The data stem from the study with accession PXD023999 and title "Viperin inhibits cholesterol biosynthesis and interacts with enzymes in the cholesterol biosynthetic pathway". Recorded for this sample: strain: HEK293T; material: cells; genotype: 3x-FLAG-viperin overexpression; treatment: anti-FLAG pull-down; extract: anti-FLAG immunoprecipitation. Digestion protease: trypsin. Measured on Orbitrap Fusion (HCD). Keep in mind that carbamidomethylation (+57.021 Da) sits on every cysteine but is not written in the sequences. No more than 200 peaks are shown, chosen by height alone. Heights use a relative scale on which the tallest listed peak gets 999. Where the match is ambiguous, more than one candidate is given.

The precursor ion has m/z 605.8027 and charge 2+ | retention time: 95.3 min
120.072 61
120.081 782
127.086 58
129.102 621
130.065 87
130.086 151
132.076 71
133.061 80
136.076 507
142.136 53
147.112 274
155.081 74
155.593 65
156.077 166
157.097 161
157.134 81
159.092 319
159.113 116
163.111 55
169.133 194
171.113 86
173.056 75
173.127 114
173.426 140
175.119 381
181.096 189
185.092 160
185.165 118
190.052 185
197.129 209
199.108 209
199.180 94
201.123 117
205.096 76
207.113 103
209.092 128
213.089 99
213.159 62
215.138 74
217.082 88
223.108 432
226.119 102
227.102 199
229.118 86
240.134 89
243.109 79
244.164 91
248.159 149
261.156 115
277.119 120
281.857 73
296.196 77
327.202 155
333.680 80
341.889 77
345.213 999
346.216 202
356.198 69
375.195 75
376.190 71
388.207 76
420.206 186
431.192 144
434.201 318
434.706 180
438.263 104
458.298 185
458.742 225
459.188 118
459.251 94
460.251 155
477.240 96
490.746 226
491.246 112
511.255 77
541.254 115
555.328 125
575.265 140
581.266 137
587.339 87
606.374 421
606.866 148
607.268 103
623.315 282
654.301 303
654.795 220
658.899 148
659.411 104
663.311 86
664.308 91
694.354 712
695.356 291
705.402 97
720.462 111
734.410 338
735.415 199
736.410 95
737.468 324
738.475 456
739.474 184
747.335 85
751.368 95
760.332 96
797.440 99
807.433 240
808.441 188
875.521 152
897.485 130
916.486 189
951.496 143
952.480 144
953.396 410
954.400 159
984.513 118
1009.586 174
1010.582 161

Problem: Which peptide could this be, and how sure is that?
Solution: EPSYFEIPTK
Confidence in the match: near certain

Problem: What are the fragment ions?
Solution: [(147.112, "y1"), (248.159, "y2"), (345.213, "y3"), (458.298, "y4"), (587.339, "y5"), (734.410, "y6"), (897.485, "y7"), (984.513, "y8"), (227.102, "b2"), (129.102, "y1-H2O"), (130.086, "y1-NH3"), (327.202, "y3-H2O"), (209.092, "b2-H2O"), (459.188, "b4-H2O"), (199.108, "a2"), (120.081, "immonium F"), (136.076, "immonium Y"), (346.216, "y3 iso1"), (735.415, "y6 iso1")]